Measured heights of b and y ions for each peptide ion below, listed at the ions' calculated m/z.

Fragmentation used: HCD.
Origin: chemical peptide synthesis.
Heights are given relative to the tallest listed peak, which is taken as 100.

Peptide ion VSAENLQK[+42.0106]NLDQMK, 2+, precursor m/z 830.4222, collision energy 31
[147.113 19] y1; [187.108 17] b2; [258.145 8] b3; [278.153 26] y2; [387.187 13] b4; [406.212 26] y3;
[459.739 2] y7++; [501.230 14] b5; [521.239 52] y4; [523.769 2] y8++; [580.311 2] y9++; [614.314 14] b6;
[634.323 29] y5; [637.332 3] y10++; [737.372 2] y12++; [742.373 7] b7; [748.366 69] y6; [912.479 2] b8;
[918.471 100] y7; [1026.521 2] b9; [1046.530 78] y8; [1159.614 44] y9; [1273.657 47] y10; [1402.699 12] y11;
[1473.737 9] y12; [1560.769 2] y13

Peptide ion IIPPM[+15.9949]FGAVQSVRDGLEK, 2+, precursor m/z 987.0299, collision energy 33
[147.113 3] y1; [227.175 4] b2; [446.261 4] y4; [703.375 1] y13++; [717.389 1] y6; [776.893 3] y14++;
[825.419 12] y15++; [873.946 100] y16++; [903.489 4] y8; [930.488 1] y17++; [1031.548 5] y9; [1130.616 5] y10;
[1201.654 2] y11; [1258.675 6] y12; [1405.743 6] y13; [1552.779 1] y14; [1649.832 3] y15; [1746.884 2] y16

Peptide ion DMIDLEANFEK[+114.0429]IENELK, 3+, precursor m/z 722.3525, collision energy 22
[147.113 2] y1; [247.075 49] b2; [260.197 2] y2; [360.159 16] b3; [475.186 9] b4; [494.277 3] y7++;
[503.282 3] y4; [558.798 1] y8++; [588.270 4] b5; [632.325 10] y5; [689.354 6] y10++; [710.824 1] b11++;
[717.312 3] b6; [724.873 14] y11++; [745.409 5] y6; [788.349 1] b7; [789.394 24] y12++; [845.936 23] y13++;
[903.449 100] y14++; [959.991 84] y15++; [987.547 2] y7; [1116.589 1] y8; [1263.658 1] y9; [1377.701 1] y10

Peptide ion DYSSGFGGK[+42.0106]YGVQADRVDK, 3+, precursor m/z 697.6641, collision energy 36
[147.113 31] y1; [262.140 7] y2; [279.098 42] b2; [361.208 5] y3; [517.309 27] y4; [575.796 14] y10++;
[632.336 19] y5; [660.849 6] y11++; [703.373 36] y6; [717.870 32] y13++; [791.405 19] y14++; [819.915 7] y15++;
[831.432 46] y7; [863.431 5] y16++; [906.947 12] y17++; [930.500 22] y8; [987.522 100] y9; [1150.585 86] y10;
[1377.712 12] y12; [1434.734 14] y13

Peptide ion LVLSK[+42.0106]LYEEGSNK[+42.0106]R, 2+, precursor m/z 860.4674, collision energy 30
[175.119 9] y1; [213.160 57] b2; [326.244 15] b3; [345.224 7] y2; [413.276 5] b4; [459.267 7] y3;
[546.299 11] y4; [583.381 14] b5; [603.321 46] y5; [654.333 4] y10++; [696.465 6] b6; [697.849 2] y11++;
[732.363 40] y6; [754.391 3] y12++; [859.529 2] b7; [861.406 54] y7; [1024.469 100] y8; [1137.553 60] y9;
[1307.659 15] y10; [1394.691 26] y11; [1507.775 10] y12